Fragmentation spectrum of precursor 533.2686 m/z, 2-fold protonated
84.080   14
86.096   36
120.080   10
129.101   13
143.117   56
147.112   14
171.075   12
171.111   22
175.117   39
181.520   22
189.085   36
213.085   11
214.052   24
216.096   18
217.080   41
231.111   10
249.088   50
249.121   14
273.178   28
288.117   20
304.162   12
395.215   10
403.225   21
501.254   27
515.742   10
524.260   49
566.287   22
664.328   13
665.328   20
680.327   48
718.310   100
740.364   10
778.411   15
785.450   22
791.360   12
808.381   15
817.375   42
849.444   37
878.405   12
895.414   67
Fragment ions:
y1: 175.117
y2: 304.162
y3: 403.225
y4: 566.287
y5: 680.327
y6: 808.381
y7: 895.414
b2: 171.111
y6-17: 791.360
y7-17: 878.405
a2: 143.117
prec-18^2: 524.260
imm(L/I): 86.096
Ranking:
1. GLSQNYVER 99%
PTMs: none; Elemental formula: C45H72N14O16; Calculated mass: 1064.5251 Da; Error: -2.3 ppm; Explained intensity: 39%; Source protein: RNA recognition motif-containing protein (TGME49_254210, S8FAB3); Species: Toxoplasma gondii

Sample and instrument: Material from Toxoplasma gondii ME49 was analysed. Recorded for this sample: strain: ME49; extract: in-gel tryptic digest. Proteolysis was carried out with trypsin. What were the spectra measured on? Orbitrap Eclipse.